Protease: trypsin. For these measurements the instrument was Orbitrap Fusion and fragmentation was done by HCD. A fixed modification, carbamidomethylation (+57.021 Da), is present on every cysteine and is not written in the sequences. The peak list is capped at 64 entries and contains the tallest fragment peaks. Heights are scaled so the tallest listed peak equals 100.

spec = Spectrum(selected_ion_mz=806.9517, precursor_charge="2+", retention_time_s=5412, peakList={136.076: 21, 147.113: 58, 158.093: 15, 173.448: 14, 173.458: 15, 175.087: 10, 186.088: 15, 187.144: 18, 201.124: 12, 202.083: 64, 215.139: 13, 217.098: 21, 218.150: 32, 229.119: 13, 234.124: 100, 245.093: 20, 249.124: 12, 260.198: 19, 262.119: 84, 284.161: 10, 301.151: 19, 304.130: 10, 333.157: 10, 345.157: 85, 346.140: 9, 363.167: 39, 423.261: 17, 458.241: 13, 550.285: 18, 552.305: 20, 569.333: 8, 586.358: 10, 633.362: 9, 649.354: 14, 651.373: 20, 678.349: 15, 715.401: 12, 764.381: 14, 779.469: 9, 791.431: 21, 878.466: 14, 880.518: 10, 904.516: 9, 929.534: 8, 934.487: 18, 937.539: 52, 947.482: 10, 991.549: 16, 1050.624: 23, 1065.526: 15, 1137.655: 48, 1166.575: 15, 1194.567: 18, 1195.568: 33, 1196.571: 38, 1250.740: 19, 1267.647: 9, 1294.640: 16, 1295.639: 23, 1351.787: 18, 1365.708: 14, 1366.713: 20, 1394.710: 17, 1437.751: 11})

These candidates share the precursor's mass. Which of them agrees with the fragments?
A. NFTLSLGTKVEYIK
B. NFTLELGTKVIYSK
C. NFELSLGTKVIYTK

The answer is A. The b and y ions that match come to 15 for A, 8 for B and 3 for C.

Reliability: secure, 99%
Peaks accounted for: 136.076 = Imm-Y; 147.113 = y1; 187.144 = internal-TL-28; 201.124 = internal-LS; 215.139 = internal-TL; 229.119 = internal-VE; 234.124 = a2; 245.093 = b2-17; 249.124 = internal-FT; 260.198 = y2; 262.119 = b2; 345.157 = b3-18; 346.140 = b3-17; 363.167 = b3; 423.261 = y3; 458.241 = b4-18; 552.305 = y4; 569.333 = y10^2; 633.362 = y5-18; 651.373 = y5; 779.469 = y6; 880.518 = y7; 937.539 = y8; 1050.624 = y9; 1137.655 = y10; 1250.740 = y11; 1351.787 = y12
Likely also present: SNVFTMGIDVGSTASK, charge 2, m/z 807.40; its peaks: 202.083 = b2; 301.151 = b3; 550.285 = y6; 649.354 = y7; 764.381 = y8; 934.487 = y10; 1065.526 = y11; 1166.575 = y12